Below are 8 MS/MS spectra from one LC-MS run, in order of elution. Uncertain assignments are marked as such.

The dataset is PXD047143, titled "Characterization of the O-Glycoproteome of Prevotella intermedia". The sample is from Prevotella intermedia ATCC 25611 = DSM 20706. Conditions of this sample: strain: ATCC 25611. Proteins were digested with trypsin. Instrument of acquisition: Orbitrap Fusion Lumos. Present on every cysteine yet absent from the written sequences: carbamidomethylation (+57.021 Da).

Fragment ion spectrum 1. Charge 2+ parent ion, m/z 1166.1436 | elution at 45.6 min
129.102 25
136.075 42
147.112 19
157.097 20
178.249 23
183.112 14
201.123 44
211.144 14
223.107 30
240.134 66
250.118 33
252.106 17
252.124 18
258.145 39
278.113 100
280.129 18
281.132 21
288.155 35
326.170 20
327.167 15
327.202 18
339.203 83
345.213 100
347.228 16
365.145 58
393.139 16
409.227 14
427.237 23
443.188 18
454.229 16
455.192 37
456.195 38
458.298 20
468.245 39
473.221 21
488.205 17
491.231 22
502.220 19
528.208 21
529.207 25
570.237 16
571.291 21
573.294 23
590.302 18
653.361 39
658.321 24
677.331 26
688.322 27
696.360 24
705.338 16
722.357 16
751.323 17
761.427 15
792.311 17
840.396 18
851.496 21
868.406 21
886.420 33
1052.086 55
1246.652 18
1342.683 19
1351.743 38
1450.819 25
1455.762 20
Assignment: IDPLQEGKVVTNTYTLTLPTK
Conf.: 90%
Fragment matches:
129.102 25 y1-H2O+
136.075 42 imm(Y)
147.112 19 y1+
157.097 20 none
178.249 23 none
183.112 14 none
201.123 44 a2+
211.144 14 none
223.107 30 none
240.134 66 none
250.118 33 none
252.106 17 none
252.124 18 none
258.145 39 none
278.113 100 none
280.129 18 none
281.132 21 none
288.155 35 none
326.170 20 b3+
327.167 15 none
327.202 18 y3-H2O+
339.203 83 internal PLQ
345.213 100 y3+
347.228 16 none
365.145 58 none
393.139 16 none
409.227 14 none
427.237 23 none
443.188 18 none
454.229 16 internal DPLQ
455.192 37 none
456.195 38 none
458.298 20 y4+
468.245 39 internal PLQE
473.221 21 none
488.205 17 none
491.231 22 none
502.220 19 none
528.208 21 none
529.207 25 none
570.237 16 none
571.291 21 none
573.294 23 none
590.302 18 none
653.361 39 internal PLQEGK
658.321 24 none
677.331 26 none
688.322 27 none
696.360 24 b6+
705.338 16 none
722.357 16 none
751.323 17 none
761.427 15 none
792.311 17 none
840.396 18 none
851.496 21 none
868.406 21 none
886.420 33 none
1052.086 55 y19++
1246.652 18 none
1342.683 19 none
1351.743 38 y12+
1450.819 25 y13+
1455.762 20 none

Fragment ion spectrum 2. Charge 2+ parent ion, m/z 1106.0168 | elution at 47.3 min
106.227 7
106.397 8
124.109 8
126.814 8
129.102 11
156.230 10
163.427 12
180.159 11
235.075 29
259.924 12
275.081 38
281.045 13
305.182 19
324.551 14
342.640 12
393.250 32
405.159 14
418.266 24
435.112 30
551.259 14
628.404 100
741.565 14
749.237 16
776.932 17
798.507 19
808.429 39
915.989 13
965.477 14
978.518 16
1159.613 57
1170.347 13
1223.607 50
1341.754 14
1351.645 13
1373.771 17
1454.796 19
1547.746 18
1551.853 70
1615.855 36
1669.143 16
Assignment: CNCPFCGTESTVAVPLLSAK
Conf.: 90%
Fragment matches:
106.227 7 none
106.397 8 none
124.109 8 none
126.814 8 none
129.102 11 y1-H2O+
156.230 10 none
163.427 12 none
180.159 11 none
235.075 29 none
259.924 12 none
275.081 38 b2+
281.045 13 none
305.182 19 y3+
324.551 14 none
342.640 12 none
393.250 32 none
405.159 14 internal CPF
418.266 24 y4+
435.112 30 b3+
551.259 14 none
628.404 100 y6+
741.565 14 none
749.237 16 none
776.932 17 none
798.507 19 y8+
808.429 39 none
915.989 13 none
965.477 14 none
978.518 16 none
1159.613 57 none
1170.347 13 none
1223.607 50 none
1341.754 14 none
1351.645 13 none
1373.771 17 none
1454.796 19 none
1547.746 18 none
1551.853 70 none
1615.855 36 none
1669.143 16 none

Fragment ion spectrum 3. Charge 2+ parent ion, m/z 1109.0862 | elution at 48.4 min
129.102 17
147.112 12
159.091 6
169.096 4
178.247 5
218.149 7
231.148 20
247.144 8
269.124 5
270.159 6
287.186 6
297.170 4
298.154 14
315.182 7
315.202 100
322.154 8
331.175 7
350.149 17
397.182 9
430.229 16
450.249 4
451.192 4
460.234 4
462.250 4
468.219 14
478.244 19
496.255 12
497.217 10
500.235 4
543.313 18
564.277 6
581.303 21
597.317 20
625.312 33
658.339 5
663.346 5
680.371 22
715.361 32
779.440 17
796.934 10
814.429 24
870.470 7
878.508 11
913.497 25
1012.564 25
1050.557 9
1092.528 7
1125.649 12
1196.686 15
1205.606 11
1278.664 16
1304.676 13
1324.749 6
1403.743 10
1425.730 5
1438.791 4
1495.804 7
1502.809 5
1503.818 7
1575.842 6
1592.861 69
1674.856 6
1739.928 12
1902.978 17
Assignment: KWYFPGNQAIVVVGDIDPAK
Conf.: 99%
Fragment matches:
129.102 17 y1-H2O+
147.112 12 y1+
159.091 6 imm(W)
169.096 4 internal PA
178.247 5 none
218.149 7 y2+
231.148 20 none
247.144 8 none
269.124 5 internal PGN
270.159 6 none
287.186 6 a2+
297.170 4 b2-H2O+
298.154 14 b2-NH3+
315.182 7 b2+
315.202 100 y3+
322.154 8 internal WY-CO
331.175 7 none
350.149 17 internal WY
397.182 9 internal PGNQ
430.229 16 y4+
450.249 4 a3+
451.192 4 none
460.234 4 b3-H2O+
462.250 4 none
468.219 14 internal PGNQA
478.244 19 b3+
496.255 12 none
497.217 10 internal WYF
500.235 4 none
543.313 18 y5+
564.277 6 none
581.303 21 internal PGNQAI
597.317 20 a4+
625.312 33 b4+
658.339 5 y6+
663.346 5 none
680.371 22 none
715.361 32 y7+
779.440 17 none
796.934 10 y16++
814.429 24 y8+
870.470 7 y17++
878.508 11 none
913.497 25 y9+
1012.564 25 y10+
1050.557 9 none
1092.528 7 b9+
1125.649 12 y11+
1196.686 15 y12+
1205.606 11 b10+
1278.664 16 none
1304.676 13 b11+
1324.749 6 y13+
1403.743 10 b12+
1425.730 5 none
1438.791 4 y14+
1495.804 7 y15+
1502.809 5 b13+
1503.818 7 b13+ iso1
1575.842 6 y16-NH3+
1592.861 69 y16+
1674.856 6 b15+
1739.928 12 y17+
1902.978 17 b17+

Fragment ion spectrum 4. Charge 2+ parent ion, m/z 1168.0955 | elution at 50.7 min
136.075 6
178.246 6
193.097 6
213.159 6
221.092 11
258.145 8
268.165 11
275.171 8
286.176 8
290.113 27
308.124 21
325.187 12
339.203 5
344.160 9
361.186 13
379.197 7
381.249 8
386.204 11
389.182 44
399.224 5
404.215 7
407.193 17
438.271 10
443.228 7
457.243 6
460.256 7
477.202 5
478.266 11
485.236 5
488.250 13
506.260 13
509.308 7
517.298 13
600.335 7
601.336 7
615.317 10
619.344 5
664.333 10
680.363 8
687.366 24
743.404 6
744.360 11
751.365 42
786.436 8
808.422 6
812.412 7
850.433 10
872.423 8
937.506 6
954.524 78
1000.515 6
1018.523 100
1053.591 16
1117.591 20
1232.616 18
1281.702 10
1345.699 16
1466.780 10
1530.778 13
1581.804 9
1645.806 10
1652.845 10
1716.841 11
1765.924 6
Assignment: GYSVVLADGQLDVPAVSM(+15.99)LEQK
Conf.: 99%
Fragment matches:
136.075 6 imm(Y)
178.246 6 none
193.097 6 a2+
213.159 6 internal VL
221.092 11 b2+
258.145 8 y2-NH3+
268.165 11 internal VPA
275.171 8 y2+
286.176 8 internal SVV
290.113 27 b3-H2O+
308.124 21 b3+
325.187 12 none
339.203 5 none
344.160 9 none
361.186 13 none
379.197 7 a4+
381.249 8 none
386.204 11 y3-H2O+
389.182 44 b4-H2O+
399.224 5 internal VLAD
404.215 7 y3+
407.193 17 b4+
438.271 10 none
443.228 7 none
457.243 6 none
460.256 7 none
477.202 5 internal SM(+15.99)LE
478.266 11 a5+
485.236 5 none
488.250 13 b5-H2O+
506.260 13 b5+
509.308 7 none
517.298 13 y4+
600.335 7 y5-CH4SO+
601.336 7 b6-H2O+
615.317 10 internal PAVSM(+15.99)L
619.344 5 b6+
664.333 10 y5+
680.363 8 none
687.366 24 y6-CH4SO+
743.404 6 none
744.360 11 none
751.365 42 y6+
786.436 8 y7-CH4SO+
808.422 6 none
812.412 7 none
850.433 10 y7+
872.423 8 none
937.506 6 none
954.524 78 y9-CH4SO+
1000.515 6 y9-H2O+
1018.523 100 y9+
1053.591 16 y10-CH4SO+
1117.591 20 y10+
1232.616 18 y11+
1281.702 10 y12-CH4SO+
1345.699 16 y12+
1466.780 10 y14-CH4SO+
1530.778 13 y14+
1581.804 9 y15-CH4SO+
1645.806 10 y15+
1652.845 10 y16-CH4SO+
1716.841 11 y16+
1765.924 6 y17-CH4SO+

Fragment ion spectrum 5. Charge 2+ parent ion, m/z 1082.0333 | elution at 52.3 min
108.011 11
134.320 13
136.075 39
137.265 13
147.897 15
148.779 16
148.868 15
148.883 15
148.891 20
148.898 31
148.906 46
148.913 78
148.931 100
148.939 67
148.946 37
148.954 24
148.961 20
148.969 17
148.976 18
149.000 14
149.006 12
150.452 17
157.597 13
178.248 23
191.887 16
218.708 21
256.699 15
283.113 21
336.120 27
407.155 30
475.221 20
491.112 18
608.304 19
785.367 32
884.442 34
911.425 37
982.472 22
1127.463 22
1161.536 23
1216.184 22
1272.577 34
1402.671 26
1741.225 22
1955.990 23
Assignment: GDYALQLLQNYVSNNWHK
Conf.: 90%
Fragment matches:
108.011 11 none
134.320 13 none
136.075 39 imm(Y)
137.265 13 none
147.897 15 none
148.779 16 none
148.868 15 none
148.883 15 none
148.891 20 none
148.898 31 none
148.906 46 none
148.913 78 none
148.931 100 none
148.939 67 none
148.946 37 none
148.954 24 none
148.961 20 none
148.969 17 none
148.976 18 none
149.000 14 none
149.006 12 none
150.452 17 none
157.597 13 none
178.248 23 none
191.887 16 none
218.708 21 none
256.699 15 none
283.113 21 none
336.120 27 b3+
407.155 30 b4+
475.221 20 none
491.112 18 none
608.304 19 none
785.367 32 y6+
884.442 34 y7+
911.425 37 none
982.472 22 none
1127.463 22 none
1161.536 23 y9+
1216.184 22 none
1272.577 34 y10-NH3+
1402.671 26 y11+
1741.225 22 none
1955.990 23 none

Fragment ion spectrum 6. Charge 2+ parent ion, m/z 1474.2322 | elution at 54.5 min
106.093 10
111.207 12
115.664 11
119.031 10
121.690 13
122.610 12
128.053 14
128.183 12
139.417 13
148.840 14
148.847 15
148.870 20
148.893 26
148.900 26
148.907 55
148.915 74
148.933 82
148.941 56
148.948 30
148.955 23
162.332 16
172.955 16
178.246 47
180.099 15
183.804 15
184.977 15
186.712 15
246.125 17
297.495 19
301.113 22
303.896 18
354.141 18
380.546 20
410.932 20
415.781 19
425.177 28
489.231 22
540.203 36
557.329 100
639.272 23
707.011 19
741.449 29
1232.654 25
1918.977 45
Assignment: EQNADVASTLPTPDYIYVNDALPAELK
Conf.: 60%
Fragment matches:
106.093 10 none
111.207 12 none
115.664 11 none
119.031 10 none
121.690 13 none
122.610 12 none
128.053 14 none
128.183 12 none
139.417 13 none
148.840 14 none
148.847 15 none
148.870 20 none
148.893 26 none
148.900 26 none
148.907 55 none
148.915 74 none
148.933 82 none
148.941 56 none
148.948 30 none
148.955 23 none
162.332 16 none
172.955 16 none
178.246 47 none
180.099 15 none
183.804 15 none
184.977 15 none
186.712 15 none
246.125 17 none
297.495 19 none
301.113 22 internal NAD
303.896 18 none
354.141 18 b3-H2O+
380.546 20 none
410.932 20 none
415.781 19 none
425.177 28 b4-H2O+
489.231 22 internal PDYI
540.203 36 b5-H2O+
557.329 100 y5+
639.272 23 b6-H2O+
707.011 19 none
741.449 29 y7+
1232.654 25 y11+
1918.977 45 y17+

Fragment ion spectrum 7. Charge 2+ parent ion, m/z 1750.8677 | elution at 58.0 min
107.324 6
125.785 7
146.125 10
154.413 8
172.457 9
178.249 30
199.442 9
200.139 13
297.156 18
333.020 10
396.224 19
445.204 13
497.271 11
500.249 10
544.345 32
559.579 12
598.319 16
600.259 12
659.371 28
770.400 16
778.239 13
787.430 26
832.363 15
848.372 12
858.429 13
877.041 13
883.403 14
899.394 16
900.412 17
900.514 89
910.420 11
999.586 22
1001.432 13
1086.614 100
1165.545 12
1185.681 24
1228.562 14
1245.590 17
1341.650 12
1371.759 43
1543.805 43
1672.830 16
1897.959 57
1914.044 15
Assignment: NISVTTNQSNWIASSPQEGDWVSVLQDGNILK
Conf.: 90%
Fragment matches:
107.324 6 none
125.785 7 none
146.125 10 none
154.413 8 none
172.457 9 none
178.249 30 none
199.442 9 none
200.139 13 a2+
297.156 18 b3-H2O+
333.020 10 none
396.224 19 b4-H2O+
445.204 13 internal TTNQ
497.271 11 b5-H2O+
500.249 10 none
544.345 32 y5+
559.579 12 none
598.319 16 b6-H2O+
600.259 12 none
659.371 28 y6+
770.400 16 y7-NH3+
778.239 13 none
787.430 26 y7+
832.363 15 none
848.372 12 none
858.429 13 b8+
877.041 13 none
883.403 14 none
899.394 16 none
900.412 17 none
900.514 89 y8+
910.420 11 none
999.586 22 y9+
1001.432 13 none
1086.614 100 y10+
1165.545 12 none
1185.681 24 y11+
1228.562 14 b11-NH3+
1245.590 17 b11+
1341.650 12 b12-NH3+
1371.759 43 y12+
1543.805 43 y14+
1672.830 16 none
1897.959 57 y17+
1914.044 15 none

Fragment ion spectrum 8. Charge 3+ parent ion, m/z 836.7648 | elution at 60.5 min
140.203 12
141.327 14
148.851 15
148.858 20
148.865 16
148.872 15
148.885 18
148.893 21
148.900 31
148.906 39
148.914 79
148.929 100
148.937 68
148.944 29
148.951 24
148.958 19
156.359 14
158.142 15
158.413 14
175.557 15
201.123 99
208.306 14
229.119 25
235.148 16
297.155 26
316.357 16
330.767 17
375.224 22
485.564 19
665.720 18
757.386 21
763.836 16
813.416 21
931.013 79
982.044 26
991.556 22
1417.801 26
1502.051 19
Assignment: DLNGM(+15.99)TPAQFLEALNKNFIVEK
Conf.: 60%
Fragment matches:
140.203 12 none
141.327 14 none
148.851 15 none
148.858 20 none
148.865 16 none
148.872 15 none
148.885 18 none
148.893 21 none
148.900 31 none
148.906 39 none
148.914 79 none
148.929 100 none
148.937 68 none
148.944 29 none
148.951 24 none
148.958 19 none
156.359 14 none
158.142 15 none
158.413 14 none
175.557 15 none
201.123 99 a2+
208.306 14 none
229.119 25 b2+
235.148 16 none
297.155 26 internal PAQ
316.357 16 none
330.767 17 none
375.224 22 y3+
485.564 19 none
665.720 18 none
757.386 21 none
763.836 16 none
813.416 21 none
931.013 79 y16++
982.044 26 none
991.556 22 y8+
1417.801 26 y12+
1502.051 19 none